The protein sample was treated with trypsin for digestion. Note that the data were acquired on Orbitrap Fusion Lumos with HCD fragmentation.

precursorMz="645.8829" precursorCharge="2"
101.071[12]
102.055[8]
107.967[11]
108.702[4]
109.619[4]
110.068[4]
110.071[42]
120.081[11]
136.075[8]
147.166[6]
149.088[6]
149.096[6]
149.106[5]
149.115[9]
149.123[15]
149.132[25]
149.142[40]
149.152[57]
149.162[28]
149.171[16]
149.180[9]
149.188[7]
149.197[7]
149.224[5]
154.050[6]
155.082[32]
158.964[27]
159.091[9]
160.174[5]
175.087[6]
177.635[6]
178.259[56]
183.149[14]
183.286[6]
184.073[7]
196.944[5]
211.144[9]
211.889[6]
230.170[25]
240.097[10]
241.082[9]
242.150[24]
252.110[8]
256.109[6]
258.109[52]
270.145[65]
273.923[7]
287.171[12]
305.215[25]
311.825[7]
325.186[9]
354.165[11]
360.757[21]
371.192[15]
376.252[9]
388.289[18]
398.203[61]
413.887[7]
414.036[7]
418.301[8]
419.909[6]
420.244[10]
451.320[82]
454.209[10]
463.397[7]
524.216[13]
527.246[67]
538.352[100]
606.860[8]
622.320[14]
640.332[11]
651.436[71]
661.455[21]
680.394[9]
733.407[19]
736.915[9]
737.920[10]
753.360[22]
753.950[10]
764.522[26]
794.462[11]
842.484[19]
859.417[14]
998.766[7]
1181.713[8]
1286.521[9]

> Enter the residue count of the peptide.
Peptide length = 9 residues.

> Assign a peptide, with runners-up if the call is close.
* TPAEQLLSK(tmtpro) (prob. 0.98)

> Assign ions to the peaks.
immonium Q at 101.071, immonium E at 102.055, a3+ at 242.150, b3+ at 270.145, intact tag at 305.215, internal EQL at 371.192, y1+ at 451.320, b5+ at 527.246, y2+ at 538.352, b6-H2O+ at 622.320, b6+ at 640.332, y3+ at 651.436, y4+ at 764.522

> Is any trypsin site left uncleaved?
No missed sites.

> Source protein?
Pre-mRNA-processing factor 40 homolog A (Prpf40a, Q9R1C7), residues 176 to 184.

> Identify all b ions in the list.
b3, b5 and b6.